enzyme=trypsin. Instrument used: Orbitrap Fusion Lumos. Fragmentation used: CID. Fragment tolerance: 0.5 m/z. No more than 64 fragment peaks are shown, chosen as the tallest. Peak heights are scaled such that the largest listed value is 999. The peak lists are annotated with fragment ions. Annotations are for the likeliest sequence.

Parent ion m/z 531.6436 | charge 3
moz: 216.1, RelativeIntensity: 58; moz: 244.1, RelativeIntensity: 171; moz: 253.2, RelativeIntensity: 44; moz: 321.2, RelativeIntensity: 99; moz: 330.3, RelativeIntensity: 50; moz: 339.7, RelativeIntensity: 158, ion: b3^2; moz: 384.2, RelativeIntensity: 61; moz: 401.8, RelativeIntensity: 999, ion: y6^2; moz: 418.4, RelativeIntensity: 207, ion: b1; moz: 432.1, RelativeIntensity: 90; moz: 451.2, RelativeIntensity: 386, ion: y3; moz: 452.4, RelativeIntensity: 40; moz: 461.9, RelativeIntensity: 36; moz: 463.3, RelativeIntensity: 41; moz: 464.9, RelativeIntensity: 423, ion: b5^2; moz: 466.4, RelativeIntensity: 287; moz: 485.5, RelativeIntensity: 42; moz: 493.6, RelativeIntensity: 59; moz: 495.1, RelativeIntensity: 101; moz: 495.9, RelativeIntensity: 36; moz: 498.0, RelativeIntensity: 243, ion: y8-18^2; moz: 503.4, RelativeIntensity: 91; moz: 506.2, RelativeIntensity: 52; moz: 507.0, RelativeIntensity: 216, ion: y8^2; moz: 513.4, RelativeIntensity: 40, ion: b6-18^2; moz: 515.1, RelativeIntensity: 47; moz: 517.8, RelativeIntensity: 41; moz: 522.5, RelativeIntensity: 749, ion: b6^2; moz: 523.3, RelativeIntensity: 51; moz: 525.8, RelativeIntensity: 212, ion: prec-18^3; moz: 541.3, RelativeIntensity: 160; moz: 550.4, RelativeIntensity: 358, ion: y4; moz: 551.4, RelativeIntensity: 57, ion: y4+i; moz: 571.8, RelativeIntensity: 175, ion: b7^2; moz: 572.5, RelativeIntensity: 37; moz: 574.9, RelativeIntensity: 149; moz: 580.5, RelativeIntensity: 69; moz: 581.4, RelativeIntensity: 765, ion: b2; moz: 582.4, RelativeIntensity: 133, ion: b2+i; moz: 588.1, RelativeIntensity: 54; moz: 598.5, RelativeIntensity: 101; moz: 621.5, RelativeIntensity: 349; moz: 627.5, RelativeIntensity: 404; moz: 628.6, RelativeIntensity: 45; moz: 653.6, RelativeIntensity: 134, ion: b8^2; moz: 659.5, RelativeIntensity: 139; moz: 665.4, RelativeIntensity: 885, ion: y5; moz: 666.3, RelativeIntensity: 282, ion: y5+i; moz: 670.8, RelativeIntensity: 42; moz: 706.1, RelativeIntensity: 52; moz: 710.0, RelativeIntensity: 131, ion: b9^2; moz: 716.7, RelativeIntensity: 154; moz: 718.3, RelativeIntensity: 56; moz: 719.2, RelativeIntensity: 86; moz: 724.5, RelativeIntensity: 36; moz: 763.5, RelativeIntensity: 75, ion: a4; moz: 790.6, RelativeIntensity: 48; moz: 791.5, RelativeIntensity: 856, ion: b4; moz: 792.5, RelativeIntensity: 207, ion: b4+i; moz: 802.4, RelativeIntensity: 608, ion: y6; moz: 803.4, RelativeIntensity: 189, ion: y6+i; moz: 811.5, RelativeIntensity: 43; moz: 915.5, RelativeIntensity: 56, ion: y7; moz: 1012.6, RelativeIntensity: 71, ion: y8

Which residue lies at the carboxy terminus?
Arginine, i.e. R.

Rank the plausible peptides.
[TMTpro]-IYPLHDVYIR
Probability correct: 0.99

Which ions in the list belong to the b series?
b1, b2, b3, b4, b5, b6, b7, b8 and b9.

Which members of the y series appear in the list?
y3, y4, y5, y6, y7 and y8.

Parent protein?
Small ribosomal subunit protein eS1 (RpS3A, P55830), residues 207 to 216.